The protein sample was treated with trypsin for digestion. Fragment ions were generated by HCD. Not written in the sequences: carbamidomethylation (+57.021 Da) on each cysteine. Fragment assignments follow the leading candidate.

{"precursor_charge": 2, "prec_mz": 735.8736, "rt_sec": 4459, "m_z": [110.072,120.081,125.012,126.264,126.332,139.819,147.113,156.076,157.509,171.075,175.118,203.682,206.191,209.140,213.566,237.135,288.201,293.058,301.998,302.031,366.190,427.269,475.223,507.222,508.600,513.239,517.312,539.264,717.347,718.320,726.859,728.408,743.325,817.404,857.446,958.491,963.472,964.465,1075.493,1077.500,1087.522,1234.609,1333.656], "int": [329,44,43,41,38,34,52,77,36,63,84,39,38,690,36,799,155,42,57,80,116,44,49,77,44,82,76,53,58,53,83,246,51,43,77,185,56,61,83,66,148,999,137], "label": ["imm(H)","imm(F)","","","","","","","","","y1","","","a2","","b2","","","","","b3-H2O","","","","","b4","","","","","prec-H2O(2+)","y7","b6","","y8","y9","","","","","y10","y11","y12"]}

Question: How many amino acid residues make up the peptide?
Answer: A total of 13 residues.

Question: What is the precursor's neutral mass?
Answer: It comes to 1469.733 Da, via (m/z − 1.00728) × 2.

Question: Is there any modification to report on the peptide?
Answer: No, none to report.

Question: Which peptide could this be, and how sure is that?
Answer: HVFETEPLQASGR
ID confidence: confident
Competing matches: none in contention